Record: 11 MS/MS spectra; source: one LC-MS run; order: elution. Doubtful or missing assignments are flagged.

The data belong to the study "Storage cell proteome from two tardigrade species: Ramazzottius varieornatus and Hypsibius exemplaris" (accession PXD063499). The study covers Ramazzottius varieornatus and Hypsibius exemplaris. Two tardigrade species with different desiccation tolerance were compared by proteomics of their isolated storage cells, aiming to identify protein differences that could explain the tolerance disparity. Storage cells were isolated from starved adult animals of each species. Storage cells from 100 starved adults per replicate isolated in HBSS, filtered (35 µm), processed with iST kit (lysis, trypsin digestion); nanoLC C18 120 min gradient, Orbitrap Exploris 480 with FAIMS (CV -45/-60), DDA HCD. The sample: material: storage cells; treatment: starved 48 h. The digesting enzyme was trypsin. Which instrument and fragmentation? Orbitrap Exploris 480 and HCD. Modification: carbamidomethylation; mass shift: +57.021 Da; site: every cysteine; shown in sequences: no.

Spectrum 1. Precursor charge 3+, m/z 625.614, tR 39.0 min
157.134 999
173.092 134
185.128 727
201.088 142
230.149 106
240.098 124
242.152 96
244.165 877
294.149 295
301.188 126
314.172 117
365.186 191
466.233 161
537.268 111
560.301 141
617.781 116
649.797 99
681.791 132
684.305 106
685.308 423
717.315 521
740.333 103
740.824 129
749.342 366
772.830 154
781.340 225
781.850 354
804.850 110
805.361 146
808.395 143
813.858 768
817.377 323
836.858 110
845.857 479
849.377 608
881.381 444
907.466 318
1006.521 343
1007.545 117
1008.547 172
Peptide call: LAEQAERYDDM[+15.9949]ATAM[+15.9949]K (0.99)
Marked peaks:
157.134 999 a2
173.092 134 int(AT)
185.128 727 b2
201.088 142 int(AE)
230.149 106 y2-CH4SO
240.098 124 ?
242.152 96 ?
244.165 877 ?
294.149 295 y2
301.188 126 y3-CH4SO
314.172 117 b3
365.186 191 y3
466.233 161 y4
537.268 111 y5
560.301 141 ?
617.781 116 ?
649.797 99 ?
681.791 132 y11(2+)
684.305 106 y6
685.308 423 y12-CH4SO(2+)
717.315 521 y12(2+)
740.333 103 ?
740.824 129 ?
749.342 366 y13-CH4SO(2+)
772.830 154 y13-NH3(2+)
781.340 225 y13(2+)
781.850 354 ?
804.850 110 ?
805.361 146 ?
808.395 143 ?
813.858 768 y14-CH4SO(2+)
817.377 323 ?
836.858 110 y14-H2O(2+)
845.857 479 y14(2+)
849.377 608 y15-CH4SO(2+)
881.381 444 y15(2+)
907.466 318 ?
1006.521 343 ?
1007.545 117 ?
1008.547 172 ?

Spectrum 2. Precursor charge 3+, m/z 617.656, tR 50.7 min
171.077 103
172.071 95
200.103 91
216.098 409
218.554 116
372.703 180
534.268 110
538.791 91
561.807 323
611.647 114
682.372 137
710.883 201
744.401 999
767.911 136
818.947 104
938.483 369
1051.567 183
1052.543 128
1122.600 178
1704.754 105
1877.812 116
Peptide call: TNTNGGAIALGHPLGASGSR (0.90)
Marked peaks:
171.077 103 ?
172.071 95 int(NG)
200.103 91 ?
216.098 409 b2
218.554 116 ?
372.703 180 y8(2+)
534.268 110 y6
538.791 91 ?
561.807 323 y12(2+)
611.647 114 precursor-H2O(3+)
682.372 137 y15(2+)
710.883 201 y16(2+)
744.401 999 y8
767.911 136 y17(2+)
818.947 104 ?
938.483 369 y10
1051.567 183 y11
1052.543 128 ?
1122.600 178 y12
1704.754 105 ?
1877.812 116 ?

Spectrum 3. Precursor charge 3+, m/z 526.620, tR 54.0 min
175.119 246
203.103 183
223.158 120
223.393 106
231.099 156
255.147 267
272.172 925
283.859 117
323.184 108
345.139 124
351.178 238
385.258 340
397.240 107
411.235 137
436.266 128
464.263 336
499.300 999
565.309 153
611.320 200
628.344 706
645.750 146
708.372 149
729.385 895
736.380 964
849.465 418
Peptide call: AAAHITGGGLTENIPR (0.99)
Marked peaks:
175.119 246 y1
203.103 183 int(TE-CO)
223.158 120 ?
223.393 106 ?
231.099 156 int(TE)
255.147 267 y2-NH3
272.172 925 y2
283.859 117 ?
323.184 108 a4
345.139 124 int(TEN)
351.178 238 b4
385.258 340 y3
397.240 107 ?
411.235 137 ?
436.266 128 a5
464.263 336 b5
499.300 999 y4
565.309 153 b6
611.320 200 y5-NH3
628.344 706 y5
645.750 146 ?
708.372 149 ?
729.385 895 y6
736.380 964 b9
849.465 418 b10

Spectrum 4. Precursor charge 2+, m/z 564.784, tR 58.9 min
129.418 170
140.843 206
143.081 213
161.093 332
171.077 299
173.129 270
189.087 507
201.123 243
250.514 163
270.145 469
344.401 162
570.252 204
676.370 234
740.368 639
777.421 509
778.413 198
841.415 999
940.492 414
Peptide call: STVTGIEM[+15.9949]FK (0.90)
Marked peaks:
129.418 170 ?
140.843 206 ?
143.081 213 ?
161.093 332 a2
171.077 299 b2-H2O
173.129 270 int(TV-CO)
189.087 507 b2
201.123 243 int(TV)
250.514 163 ?
270.145 469 b3-H2O
344.401 162 ?
570.252 204 ?
676.370 234 y6-CH4SO
740.368 639 y6
777.421 509 y7-CH4SO
778.413 198 ?
841.415 999 y7
940.492 414 y8

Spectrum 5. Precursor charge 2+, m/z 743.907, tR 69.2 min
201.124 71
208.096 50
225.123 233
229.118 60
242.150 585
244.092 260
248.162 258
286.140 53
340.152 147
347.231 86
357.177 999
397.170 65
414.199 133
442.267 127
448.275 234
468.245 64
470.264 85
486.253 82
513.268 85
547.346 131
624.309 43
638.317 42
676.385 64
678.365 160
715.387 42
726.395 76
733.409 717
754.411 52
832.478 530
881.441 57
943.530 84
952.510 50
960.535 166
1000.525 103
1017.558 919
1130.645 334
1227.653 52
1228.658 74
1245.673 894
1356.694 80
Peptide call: LQDLGQVGEVTVTK (0.99)
Marked peaks:
201.124 71 int(VT)
208.096 50 ?
225.123 233 b2-NH3
229.118 60 int(DL)
242.150 585 b2
244.092 260 int(QD)
248.162 258 y2
286.140 53 int(DLG)
340.152 147 b3-NH3
347.231 86 y3
357.177 999 b3
397.170 65 ?
414.199 133 int(QDLG)
442.267 127 a4
448.275 234 y4
468.245 64 ?
470.264 85 b4
486.253 82 ?
513.268 85 ?
547.346 131 y5
624.309 43 ?
638.317 42 b6-NH3
676.385 64 y6
678.365 160 y13-H2O(2+)
715.387 42 ?
726.395 76 ?
733.409 717 y7
754.411 52 b7
832.478 530 y8
881.441 57 ?
943.530 84 ?
952.510 50 ?
960.535 166 y9
1000.525 103 y10-NH3
1017.558 919 y10
1130.645 334 y11
1227.653 52 y12-H2O
1228.658 74 y12-NH3
1245.673 894 y12
1356.694 80 y13-NH3

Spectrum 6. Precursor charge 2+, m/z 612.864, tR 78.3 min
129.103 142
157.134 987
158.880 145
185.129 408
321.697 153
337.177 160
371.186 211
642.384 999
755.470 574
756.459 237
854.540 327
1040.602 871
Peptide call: AIGEVLPGEIVK (0.90)
Marked peaks:
129.103 142 y1-H2O
157.134 987 a2
158.880 145 ?
185.129 408 b2
321.697 153 y6(2+)
337.177 160 ?
371.186 211 ?
642.384 999 y6
755.470 574 y7
756.459 237 ?
854.540 327 y8
1040.602 871 y10

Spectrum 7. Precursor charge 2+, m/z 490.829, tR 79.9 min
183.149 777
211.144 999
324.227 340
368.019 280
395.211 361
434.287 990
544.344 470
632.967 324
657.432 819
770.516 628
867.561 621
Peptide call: IPLILVANK (0.95)
Marked peaks:
183.149 777 a2
211.144 999 b2
324.227 340 b3
368.019 280 ?
395.211 361 ?
434.287 990 y8(2+)
544.344 470 y5
632.967 324 ?
657.432 819 y6
770.516 628 y7
867.561 621 y8

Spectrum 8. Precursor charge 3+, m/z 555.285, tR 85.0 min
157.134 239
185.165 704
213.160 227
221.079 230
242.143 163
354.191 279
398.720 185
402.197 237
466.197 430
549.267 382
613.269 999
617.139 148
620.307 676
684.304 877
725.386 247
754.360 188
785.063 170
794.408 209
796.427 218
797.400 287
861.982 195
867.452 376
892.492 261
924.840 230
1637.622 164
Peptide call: VINEPTAAALAFGM[+15.9949]DK (0.90)
Marked peaks:
157.134 239 ?
185.165 704 a2
213.160 227 b2
221.079 230 ?
242.143 163 ?
354.191 279 ?
398.720 185 ?
402.197 237 y4-CH4SO
466.197 430 y4
549.267 382 y5-CH4SO
613.269 999 y5
617.139 148 ?
620.307 676 y6-CH4SO
684.304 877 y6
725.386 247 b7
754.360 188 ?
785.063 170 ?
794.408 209 ?
796.427 218 b8
797.400 287 y7
861.982 195 ?
867.452 376 b9
892.492 261 ?
924.840 230 ?
1637.622 164 ?

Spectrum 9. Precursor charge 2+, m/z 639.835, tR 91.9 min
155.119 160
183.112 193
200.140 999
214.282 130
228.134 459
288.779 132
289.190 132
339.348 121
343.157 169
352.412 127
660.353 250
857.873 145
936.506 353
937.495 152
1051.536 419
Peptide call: NLDYIEELAAK (0.80)
Marked peaks:
155.119 160 ?
183.112 193 ?
200.140 999 a2
214.282 130 ?
228.134 459 b2
288.779 132 ?
289.190 132 y3
339.348 121 ?
343.157 169 b3
352.412 127 ?
660.353 250 y6
857.873 145 ?
936.506 353 y8
937.495 152 ?
1051.536 419 y9

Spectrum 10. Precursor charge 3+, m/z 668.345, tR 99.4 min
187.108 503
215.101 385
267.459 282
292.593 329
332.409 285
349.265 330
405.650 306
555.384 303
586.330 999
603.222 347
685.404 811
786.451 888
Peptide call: DVTIQIM[+15.9949]GDDLTVTNPVR (0.60)
Marked peaks:
187.108 503 a2
215.101 385 b2
267.459 282 ?
292.593 329 ?
332.409 285 ?
349.265 330 ?
405.650 306 ?
555.384 303 ?
586.330 999 y5
603.222 347 ?
685.404 811 y6
786.451 888 y7

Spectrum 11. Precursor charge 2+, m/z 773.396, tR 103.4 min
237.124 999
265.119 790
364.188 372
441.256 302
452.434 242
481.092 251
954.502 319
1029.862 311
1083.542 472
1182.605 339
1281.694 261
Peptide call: TYVVEDGDIIFFK (0.90)
Marked peaks:
237.124 999 a2
265.119 790 b2
364.188 372 b3
441.256 302 y3
452.434 242 ?
481.092 251 ?
954.502 319 y8
1029.862 311 ?
1083.542 472 y9
1182.605 339 y10
1281.694 261 y11